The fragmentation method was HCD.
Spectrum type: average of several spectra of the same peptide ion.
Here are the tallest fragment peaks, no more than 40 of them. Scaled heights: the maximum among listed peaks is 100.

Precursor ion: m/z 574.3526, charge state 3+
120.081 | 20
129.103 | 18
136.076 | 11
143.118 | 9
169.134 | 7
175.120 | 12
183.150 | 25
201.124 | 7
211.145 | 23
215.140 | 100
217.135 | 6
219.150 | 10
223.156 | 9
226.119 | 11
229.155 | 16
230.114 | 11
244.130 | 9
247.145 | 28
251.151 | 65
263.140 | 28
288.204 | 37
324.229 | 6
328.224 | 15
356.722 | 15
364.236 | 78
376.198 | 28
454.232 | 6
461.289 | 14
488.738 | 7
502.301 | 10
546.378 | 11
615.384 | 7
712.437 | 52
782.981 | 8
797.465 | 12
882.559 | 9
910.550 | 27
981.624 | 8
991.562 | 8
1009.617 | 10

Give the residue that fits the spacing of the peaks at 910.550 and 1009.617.
A gap of 99.067 fits valine (V), residue mass 99.068.

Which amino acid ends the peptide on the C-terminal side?
R, that is, arginine.

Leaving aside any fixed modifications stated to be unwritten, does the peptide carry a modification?
No, nothing to report.

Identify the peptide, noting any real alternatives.
GVTNLRGVIVPIVDLR
Estimated probability: 99%

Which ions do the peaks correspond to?
ion	m/z
a2	129.103
y1	175.120
y2	288.204
y6++	356.722
y4	502.301
y5	615.384
y6	712.437
y14++	782.981
b8	797.465
a9	882.559
b9	910.550
a10	981.624
b10	1009.617

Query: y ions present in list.
y1, y2, y4, y5, y6 and y14.

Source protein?
Chemotaxis protein CheW (cheW, P0A964), residues 57 to 72.

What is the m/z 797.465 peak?
m/z 797.465 = b8; the first 8 residues (GVTNLRGV), charge 1+.

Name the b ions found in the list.
b8, b9 and b10.